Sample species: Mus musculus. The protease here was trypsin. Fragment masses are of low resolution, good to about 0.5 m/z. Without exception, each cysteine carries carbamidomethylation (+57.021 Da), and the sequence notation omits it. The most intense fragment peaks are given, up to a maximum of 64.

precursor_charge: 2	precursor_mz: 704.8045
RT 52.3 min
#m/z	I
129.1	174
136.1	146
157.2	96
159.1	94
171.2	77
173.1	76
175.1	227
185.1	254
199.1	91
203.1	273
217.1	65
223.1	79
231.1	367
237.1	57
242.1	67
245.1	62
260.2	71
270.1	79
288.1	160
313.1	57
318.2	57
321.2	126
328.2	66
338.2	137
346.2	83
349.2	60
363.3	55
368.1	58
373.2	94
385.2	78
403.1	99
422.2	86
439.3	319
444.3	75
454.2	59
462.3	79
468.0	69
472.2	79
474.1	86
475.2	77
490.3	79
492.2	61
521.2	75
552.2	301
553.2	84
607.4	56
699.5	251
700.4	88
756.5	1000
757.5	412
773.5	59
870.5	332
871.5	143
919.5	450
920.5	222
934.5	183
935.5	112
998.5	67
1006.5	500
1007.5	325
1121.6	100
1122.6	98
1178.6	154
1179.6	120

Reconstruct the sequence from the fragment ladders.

Precursor m/z 704.8045 at 2+ works out to 1407.594 Da neutral mass.

Take water plus a proton (19.018) as the start and read the y series from the C-terminus:
y1 175.1: +156.1 = R
y2 338.2: +163.1 = Y
y3 439.3: +101.1 = T
y4 552.2: +112.9 = L/I
y5 699.5: +147.3 = F
y6 756.5: +57.0 = G
y7 919.5: +163.0 = Y
y8 1006.5: +87.0 = S
y9 1121.6: +115.1 = D
y10 1178.6: +57.0 = G
Intact peptide (MH+) less the final y ion: 230.0 = a gap that may be D + D, or E + T, or M + V (this step gives no order)

b series, read from the N-terminus, starting from a proton (1.007):
b2 231.1: +230.1 = a gap that may be D + D, or E + T, or M + V (this step gives no order)
b3 288.1: +57.0 = G
b4 403.1: +115.0 = D
b5 490.3: +87.2 = S

These steps get as far as <gap 230.1>GDSYGFLTYR, leaving the gaps open. Read L as L or I.

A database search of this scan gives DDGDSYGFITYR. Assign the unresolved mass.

DD accounts for the 230.1 gap (calc. 230.054).
Peptide mass: 1407.594 Da (calculated).

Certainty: 0.99
Matched peaks: y1+ 175.1, y2+ 338.2, y3+ 439.3, y4+ 552.2, y5+ 699.5, y6+ 756.5, y7+ 919.5, y8+ 1006.5, y9+ 1121.6, y10+ 1178.6, b2+ 231.1, b3+ 288.1, b4+ 403.1, b5+ 490.3, y1-H2O+ 157.2, y2-NH3+ 321.2, y3-NH3+ 422.2, b3-H2O+ 270.1, b4-H2O+ 385.2, b5-H2O+ 472.2, a2+ 203.1, a3+ 260.2, a5+ 462.3, immonium Y 136.1, y4+ iso1 553.2, y5+ iso1 700.4, y6+ iso1 757.5, y7+ iso1 920.5, y8+ iso1 1007.5, y10+ iso1 1179.6